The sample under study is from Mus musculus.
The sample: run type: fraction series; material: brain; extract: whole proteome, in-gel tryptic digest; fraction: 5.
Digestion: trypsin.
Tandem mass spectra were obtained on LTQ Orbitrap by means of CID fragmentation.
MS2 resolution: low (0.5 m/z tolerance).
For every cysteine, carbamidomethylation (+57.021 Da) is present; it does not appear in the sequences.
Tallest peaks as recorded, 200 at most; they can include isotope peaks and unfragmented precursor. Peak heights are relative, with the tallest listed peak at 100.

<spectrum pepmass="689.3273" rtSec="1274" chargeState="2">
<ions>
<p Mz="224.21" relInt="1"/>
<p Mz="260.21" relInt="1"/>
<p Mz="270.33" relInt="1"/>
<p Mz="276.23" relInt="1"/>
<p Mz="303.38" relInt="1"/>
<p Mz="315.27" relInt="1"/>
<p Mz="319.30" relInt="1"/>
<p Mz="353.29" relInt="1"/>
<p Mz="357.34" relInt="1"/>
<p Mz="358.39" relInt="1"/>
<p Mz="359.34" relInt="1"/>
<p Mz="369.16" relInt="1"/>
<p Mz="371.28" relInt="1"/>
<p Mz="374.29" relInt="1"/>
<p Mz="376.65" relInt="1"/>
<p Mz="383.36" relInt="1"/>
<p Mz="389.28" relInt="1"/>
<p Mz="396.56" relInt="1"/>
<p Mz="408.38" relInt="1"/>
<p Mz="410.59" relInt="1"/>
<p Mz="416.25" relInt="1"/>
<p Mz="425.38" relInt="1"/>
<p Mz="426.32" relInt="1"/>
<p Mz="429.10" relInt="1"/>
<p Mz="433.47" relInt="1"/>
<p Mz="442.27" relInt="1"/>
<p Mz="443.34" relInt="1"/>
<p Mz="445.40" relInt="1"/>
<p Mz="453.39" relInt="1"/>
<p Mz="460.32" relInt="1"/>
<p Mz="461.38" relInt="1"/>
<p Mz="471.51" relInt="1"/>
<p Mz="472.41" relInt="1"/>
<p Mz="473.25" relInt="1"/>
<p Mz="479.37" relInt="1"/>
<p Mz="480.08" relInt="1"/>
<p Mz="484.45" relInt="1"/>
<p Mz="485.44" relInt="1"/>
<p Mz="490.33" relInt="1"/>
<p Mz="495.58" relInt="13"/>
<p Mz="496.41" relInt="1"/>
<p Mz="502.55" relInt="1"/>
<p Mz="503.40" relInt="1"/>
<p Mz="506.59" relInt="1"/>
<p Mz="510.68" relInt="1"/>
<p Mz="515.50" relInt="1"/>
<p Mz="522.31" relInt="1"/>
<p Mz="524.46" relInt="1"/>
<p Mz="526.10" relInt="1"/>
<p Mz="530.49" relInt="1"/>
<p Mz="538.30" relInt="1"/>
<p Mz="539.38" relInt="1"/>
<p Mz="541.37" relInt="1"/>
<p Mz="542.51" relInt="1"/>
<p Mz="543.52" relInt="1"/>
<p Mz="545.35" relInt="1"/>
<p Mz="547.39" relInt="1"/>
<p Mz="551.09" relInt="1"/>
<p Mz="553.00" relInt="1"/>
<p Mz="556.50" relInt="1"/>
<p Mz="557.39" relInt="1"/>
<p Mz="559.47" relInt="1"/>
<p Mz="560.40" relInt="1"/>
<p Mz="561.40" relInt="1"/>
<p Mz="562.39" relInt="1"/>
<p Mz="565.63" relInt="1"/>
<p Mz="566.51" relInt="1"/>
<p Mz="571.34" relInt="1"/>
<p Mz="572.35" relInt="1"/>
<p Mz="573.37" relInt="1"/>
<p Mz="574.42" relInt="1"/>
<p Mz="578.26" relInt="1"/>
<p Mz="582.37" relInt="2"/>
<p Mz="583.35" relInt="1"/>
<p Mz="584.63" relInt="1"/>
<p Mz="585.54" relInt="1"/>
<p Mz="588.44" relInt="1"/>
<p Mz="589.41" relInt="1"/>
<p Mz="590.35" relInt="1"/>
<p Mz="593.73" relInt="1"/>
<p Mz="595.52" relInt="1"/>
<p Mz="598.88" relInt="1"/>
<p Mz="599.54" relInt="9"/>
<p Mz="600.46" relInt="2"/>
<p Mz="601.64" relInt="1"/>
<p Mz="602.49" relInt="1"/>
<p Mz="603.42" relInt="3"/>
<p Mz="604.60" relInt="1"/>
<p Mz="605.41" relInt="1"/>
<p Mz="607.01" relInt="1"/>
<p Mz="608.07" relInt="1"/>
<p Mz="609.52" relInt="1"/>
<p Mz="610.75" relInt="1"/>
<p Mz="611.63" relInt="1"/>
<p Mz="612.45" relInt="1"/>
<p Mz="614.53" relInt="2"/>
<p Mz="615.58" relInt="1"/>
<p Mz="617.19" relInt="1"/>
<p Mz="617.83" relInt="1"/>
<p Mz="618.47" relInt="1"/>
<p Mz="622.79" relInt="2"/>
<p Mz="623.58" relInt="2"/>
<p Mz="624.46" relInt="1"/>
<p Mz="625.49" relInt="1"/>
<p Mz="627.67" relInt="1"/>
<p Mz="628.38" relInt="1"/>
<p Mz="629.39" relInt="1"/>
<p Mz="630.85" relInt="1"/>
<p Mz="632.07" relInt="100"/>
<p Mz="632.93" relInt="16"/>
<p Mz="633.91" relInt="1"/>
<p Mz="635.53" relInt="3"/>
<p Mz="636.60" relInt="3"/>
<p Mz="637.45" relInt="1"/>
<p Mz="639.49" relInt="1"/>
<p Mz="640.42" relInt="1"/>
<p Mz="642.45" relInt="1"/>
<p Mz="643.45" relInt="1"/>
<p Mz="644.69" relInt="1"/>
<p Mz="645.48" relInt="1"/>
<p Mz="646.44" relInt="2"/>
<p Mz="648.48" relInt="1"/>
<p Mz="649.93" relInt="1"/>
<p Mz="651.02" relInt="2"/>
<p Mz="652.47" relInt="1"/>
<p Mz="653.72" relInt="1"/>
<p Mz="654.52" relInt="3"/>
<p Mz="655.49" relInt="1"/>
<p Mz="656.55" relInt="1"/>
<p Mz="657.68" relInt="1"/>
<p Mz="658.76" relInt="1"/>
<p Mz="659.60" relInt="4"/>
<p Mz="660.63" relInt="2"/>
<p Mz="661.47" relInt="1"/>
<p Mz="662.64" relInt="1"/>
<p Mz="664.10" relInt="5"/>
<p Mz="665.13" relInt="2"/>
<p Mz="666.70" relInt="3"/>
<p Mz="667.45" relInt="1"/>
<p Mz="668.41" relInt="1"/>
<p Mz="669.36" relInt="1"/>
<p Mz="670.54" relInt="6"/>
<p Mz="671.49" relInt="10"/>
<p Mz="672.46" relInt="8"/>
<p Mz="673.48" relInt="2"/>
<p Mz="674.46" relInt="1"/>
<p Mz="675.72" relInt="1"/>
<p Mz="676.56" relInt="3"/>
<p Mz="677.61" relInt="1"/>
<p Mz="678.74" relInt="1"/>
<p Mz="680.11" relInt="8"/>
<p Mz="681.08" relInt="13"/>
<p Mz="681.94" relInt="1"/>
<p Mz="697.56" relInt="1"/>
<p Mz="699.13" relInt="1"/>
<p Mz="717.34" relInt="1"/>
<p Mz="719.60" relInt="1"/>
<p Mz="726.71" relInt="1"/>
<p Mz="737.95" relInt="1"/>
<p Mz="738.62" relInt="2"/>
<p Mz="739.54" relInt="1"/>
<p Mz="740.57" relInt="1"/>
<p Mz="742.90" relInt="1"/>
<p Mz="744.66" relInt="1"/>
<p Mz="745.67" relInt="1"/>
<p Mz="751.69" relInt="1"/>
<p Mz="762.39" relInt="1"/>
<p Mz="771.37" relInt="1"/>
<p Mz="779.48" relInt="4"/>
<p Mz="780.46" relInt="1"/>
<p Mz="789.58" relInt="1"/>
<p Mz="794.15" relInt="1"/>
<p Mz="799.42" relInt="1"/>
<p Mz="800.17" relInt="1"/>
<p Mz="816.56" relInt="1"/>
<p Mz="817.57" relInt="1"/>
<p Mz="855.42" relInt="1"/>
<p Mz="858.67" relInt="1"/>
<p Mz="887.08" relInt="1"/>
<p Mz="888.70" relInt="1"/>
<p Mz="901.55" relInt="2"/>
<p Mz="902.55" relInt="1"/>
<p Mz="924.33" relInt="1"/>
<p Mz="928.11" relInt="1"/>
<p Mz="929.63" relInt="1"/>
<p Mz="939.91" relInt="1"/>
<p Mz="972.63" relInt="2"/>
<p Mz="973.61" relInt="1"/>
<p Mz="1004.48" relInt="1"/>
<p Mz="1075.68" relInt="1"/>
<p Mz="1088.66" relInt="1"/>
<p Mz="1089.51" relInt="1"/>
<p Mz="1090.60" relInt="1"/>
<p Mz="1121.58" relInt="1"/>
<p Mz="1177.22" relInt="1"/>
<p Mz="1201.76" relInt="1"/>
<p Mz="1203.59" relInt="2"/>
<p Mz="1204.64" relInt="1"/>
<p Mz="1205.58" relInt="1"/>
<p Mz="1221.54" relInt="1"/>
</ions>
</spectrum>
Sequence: DGSEAYRPGAAQR
ID confidence: 99%
Calculated monoisotopic mass: 1376.6433 Da
Error: -2.4 ppm
Matched intensity: 42%
Bond coverage: 5 of 12
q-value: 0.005
Protein: Serine/threonine-protein kinase MARK1 (Mark1, Q8VHJ5)
Neutral mass: 1376.640 Da
Interpreted peaks: 495.58 = y9++, 599.54 = y6, 600.46 = y6 13C, 603.42 = y11++, 632.07 = y12++, 680.11 = precursor-H2O++, 738.62 = y7-NH3, 739.54 = y7-NH3 13C, 779.48 = b7, 780.46 = b7 13C, 1203.59 = b12, 1204.64 = b12 13C